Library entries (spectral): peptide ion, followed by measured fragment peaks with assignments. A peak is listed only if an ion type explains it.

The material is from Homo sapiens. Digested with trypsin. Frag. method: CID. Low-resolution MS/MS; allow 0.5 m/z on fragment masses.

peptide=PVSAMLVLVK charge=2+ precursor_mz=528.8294
169.17 / 11.1 a2
197.09 / 19.6 b2
355.45 / 16.7 b4
520.03 / 96.5 parent-H2O^2
571.66 / 9.8 y5
702.73 / 9.5 y6
811.62 / 9.8 b8
860.72 / 100.0 y8
861.74 / 44.3 y8 isotope
910.74 / 42.8 b9
911.69 / 16.6 b9 isotope
Confidence in the match: near certain, 98%

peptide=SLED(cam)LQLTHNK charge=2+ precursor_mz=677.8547
261.22 / 17.5 y2
398.36 / 20.8 y3
499.31 / 44.8 y4
513.45 / 20.2 y8^2
577.97 / 100.0 y9^2
612.44 / 50.9 y5
613.46 / 20.9 y5 isotope
615.40 / 15.4 b5
740.57 / 37.7 y6
853.68 / 20.3 y7
856.62 / 21.0 b7
1025.67 / 22.6 y8
1094.65 / 22.7 b9
1154.80 / 20.6 y9
Confidence in the match: very likely, 85%